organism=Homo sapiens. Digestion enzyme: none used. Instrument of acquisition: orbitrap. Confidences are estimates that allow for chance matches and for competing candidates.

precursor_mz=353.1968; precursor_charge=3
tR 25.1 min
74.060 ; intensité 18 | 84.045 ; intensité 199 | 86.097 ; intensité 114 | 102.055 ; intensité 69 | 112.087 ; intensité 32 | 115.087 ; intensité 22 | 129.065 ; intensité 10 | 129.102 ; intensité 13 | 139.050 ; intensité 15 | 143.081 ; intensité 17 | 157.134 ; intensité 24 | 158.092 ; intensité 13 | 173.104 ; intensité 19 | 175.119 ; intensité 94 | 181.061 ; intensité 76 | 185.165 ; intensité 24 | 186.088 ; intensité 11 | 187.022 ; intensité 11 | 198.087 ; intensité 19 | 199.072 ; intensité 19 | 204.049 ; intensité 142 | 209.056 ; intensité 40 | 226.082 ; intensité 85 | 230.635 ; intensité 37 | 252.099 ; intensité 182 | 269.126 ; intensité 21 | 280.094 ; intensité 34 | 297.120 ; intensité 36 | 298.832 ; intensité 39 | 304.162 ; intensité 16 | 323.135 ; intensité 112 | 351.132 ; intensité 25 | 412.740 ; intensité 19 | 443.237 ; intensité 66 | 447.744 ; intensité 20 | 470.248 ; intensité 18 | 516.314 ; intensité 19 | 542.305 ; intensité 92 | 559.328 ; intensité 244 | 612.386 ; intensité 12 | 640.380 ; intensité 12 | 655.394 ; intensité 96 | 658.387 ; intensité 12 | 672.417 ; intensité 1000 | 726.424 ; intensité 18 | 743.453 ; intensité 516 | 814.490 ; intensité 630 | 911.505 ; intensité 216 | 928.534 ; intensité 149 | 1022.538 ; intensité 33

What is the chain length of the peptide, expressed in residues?
A total of 9 residues.

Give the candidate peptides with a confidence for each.
ENAALVRER
Conf.: 0.99

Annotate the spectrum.
imm E-H2O at 84.05, imm L/I at 86.10, a1 at 102.06, imm R-NH3 at 112.09, int AA-CO at 115.09, int AA at 143.08, y1-NH3 at 158.09, y1 at 175.12, int NA at 186.09, b2-H2O at 226.08, y3++ at 230.64, b3-H2O at 297.12, y2 at 304.16, y3-NH3 at 443.24, y4-NH3 at 542.31, y4 at 559.33, y5-NH3 at 655.39, y5 at 672.42, y6-NH3 at 726.42, y6 at 743.45, y7 at 814.49, y8-NH3 at 911.51, y8 at 928.53

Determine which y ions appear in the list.
y1, y2, y3, y4, y5, y6, y7 and y8.

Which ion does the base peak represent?
The identity of the m/z 672.417 peak is y5: the last 5 residues (LVRER), charge 1+.